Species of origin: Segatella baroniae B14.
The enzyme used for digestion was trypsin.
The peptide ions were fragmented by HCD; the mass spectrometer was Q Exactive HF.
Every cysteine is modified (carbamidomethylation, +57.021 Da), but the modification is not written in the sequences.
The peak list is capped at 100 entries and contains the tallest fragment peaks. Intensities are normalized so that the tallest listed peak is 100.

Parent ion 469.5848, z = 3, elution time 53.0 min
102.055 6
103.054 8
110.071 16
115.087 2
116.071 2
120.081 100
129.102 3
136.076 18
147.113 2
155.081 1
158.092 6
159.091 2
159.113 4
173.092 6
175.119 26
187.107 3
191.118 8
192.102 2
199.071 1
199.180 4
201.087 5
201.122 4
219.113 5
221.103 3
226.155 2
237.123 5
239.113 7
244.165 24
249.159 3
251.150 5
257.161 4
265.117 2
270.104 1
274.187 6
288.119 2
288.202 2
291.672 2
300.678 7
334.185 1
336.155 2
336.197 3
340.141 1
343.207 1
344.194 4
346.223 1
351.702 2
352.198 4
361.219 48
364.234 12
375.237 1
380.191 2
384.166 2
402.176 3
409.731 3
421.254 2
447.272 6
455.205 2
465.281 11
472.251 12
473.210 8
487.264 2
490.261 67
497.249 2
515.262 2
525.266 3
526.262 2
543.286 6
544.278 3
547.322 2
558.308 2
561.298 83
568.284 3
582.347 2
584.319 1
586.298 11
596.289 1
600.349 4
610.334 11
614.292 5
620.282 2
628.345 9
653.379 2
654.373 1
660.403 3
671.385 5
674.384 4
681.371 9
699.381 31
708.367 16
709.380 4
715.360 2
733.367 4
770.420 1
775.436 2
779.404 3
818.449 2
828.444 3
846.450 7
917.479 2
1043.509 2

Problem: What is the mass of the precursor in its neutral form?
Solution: 1405.733 Da, the result of (m/z minus 1.00728) times 3.

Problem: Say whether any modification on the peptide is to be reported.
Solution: None to report.

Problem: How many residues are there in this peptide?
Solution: 12 residues in total.

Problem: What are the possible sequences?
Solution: IIHTYAFAESVR
Match confidence: secure
Other candidates: none in contention

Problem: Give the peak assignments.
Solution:
- 175.119: y(1)+
- 274.187: y(2)+
- 361.219: y(3)+
- 490.261: y(4)+
- 561.298: y(5)+
- 708.367: y(6)+
- 779.404: y(7)+
- 1043.509: y(9)+
- 364.234: b(3)+
- 465.281: b(4)+
- 628.345: b(5)+
- 699.381: b(6)+
- 846.450: b(7)+
- 917.479: b(8)+
- 158.092: y(1)-NH3+
- 257.161: y(2)-NH3+
- 343.207: y(3)-H2O+
- 344.194: y(3)-NH3+
- 472.251: y(4)-H2O+
- 237.123: y(4)-NH3++
- 543.286: y(5)-H2O+
- 346.223: b(3)-H2O+
- 447.272: b(4)-H2O+
- 610.334: b(5)-H2O+
- 681.371: b(6)-H2O+
- 828.444: b(7)-H2O+
- 199.180: a(2)+
- 600.349: a(5)+
- 671.385: a(6)+
- 818.449: a(7)+
- 159.113: int. SV-CO
- 173.092: int. AE-CO
- 187.107: int. SV
- 191.118: int. AF-CO
- 201.087: int. AE
- 219.113: int. AF
- 221.103: int. HT-H2O
- 239.113: int. HT
- 251.150: int. IH
- 265.117: int. TY
- 288.119: int. AES
- 334.185: int. IHT-H2O
- 336.155: int. TYA
- 352.198: int. IHT
- 384.166: int. HTY-H2O
- 402.176: int. HTY
- 473.210: int. HTYA
- 515.262: int. IHTY
- 102.055: E immonium
- 110.071: H immonium
- 120.081: F immonium
- 136.076: Y immonium